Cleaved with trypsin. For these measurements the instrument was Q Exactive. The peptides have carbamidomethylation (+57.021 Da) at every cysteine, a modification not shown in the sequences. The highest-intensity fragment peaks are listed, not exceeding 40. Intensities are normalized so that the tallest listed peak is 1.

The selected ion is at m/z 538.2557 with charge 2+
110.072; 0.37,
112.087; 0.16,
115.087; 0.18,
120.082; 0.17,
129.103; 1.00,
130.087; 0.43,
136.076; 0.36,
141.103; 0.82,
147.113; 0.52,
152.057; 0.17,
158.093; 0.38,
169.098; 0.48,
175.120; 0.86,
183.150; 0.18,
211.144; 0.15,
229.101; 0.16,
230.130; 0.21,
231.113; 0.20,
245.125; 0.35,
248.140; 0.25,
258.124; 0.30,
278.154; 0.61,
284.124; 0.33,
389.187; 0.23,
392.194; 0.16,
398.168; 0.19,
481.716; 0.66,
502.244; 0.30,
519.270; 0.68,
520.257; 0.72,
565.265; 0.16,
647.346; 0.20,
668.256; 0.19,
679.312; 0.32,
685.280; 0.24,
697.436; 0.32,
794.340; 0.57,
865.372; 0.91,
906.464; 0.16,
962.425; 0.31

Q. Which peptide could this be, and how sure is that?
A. IPADNSAEMK (0.99)

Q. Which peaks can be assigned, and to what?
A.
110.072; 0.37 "?",
112.087; 0.16 "?",
115.087; 0.18 "?",
120.082; 0.17 "?",
129.103; 1.00 "y1-18",
130.087; 0.43 "y1-17",
136.076; 0.36 "?",
141.103; 0.82 "?",
147.113; 0.52 "y1",
152.057; 0.17 "?",
158.093; 0.38 "?",
169.098; 0.48 "?",
175.120; 0.86 "?",
183.150; 0.18 "a2",
211.144; 0.15 "b2",
229.101; 0.16 "?",
230.130; 0.21 "?",
231.113; 0.20 "?",
245.125; 0.35 "?",
248.140; 0.25 "?",
258.124; 0.30 "?",
278.154; 0.61 "y2",
284.124; 0.33 "int(PAD)",
389.187; 0.23 "y3-18",
392.194; 0.16 "?",
398.168; 0.19 "int(PADN)",
481.716; 0.66 "y9^2",
502.244; 0.30 "?",
519.270; 0.68 "?",
520.257; 0.72 "?",
565.265; 0.16 "y5",
647.346; 0.20 "?",
668.256; 0.19 "?",
679.312; 0.32 "y6",
685.280; 0.24 "?",
697.436; 0.32 "?",
794.340; 0.57 "y7",
865.372; 0.91 "y8",
906.464; 0.16 "?",
962.425; 0.31 "y9"

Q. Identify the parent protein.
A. Succinate dehydrogenase [ubiquinone] iron-sulfur subunit, mitochondrial (tca-10, V5IQY5), residues 128 to 137.

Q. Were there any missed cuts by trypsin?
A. No missed sites.

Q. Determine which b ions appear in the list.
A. b2.

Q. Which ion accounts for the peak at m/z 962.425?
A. m/z 962.425 is due to y9, that is, the last 9 residues (PADNSAEMK), charge 1+.